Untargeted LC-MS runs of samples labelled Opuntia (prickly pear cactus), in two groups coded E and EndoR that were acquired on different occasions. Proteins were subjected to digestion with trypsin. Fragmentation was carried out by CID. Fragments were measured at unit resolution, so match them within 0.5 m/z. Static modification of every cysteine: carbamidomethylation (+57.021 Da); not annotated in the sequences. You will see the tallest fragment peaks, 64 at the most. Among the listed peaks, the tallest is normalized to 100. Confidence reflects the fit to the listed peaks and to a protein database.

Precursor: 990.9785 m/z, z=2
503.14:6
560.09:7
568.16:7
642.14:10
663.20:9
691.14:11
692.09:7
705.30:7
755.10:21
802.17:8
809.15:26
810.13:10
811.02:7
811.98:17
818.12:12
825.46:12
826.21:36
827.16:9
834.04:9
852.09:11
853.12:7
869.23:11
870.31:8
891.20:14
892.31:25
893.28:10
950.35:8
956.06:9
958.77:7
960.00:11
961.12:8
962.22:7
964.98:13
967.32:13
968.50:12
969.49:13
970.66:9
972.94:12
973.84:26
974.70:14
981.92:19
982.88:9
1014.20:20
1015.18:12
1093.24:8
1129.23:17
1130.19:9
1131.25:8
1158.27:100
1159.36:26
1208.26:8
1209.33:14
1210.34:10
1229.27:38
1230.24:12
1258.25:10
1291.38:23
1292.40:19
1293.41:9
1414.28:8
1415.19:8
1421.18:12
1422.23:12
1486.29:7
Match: GIEM[Oxidation]IYEDPVTDVNIEK (fairly high, 90%)
Intensity explained: 18% | Backbone bonds with an ion: 6 of 16 | Neutral mass: 1979.942 Da | Residues the ladder does not order: G1-I5, P9-V10, T11-V13, N14-K17
Peak annotations:
y(4) 503.14
b(5) 560.09
b(6)-H2O 705.30
y(7) 818.12
b(7)-H2O 834.04
b(7) 852.09
b(7) iso1 853.12
b(8) 967.32
prec-H2O++ 981.92
y(9) 1014.20
y(9) iso1 1015.18
y(10) 1129.23
y(10) iso1 1130.19
y(11) 1258.25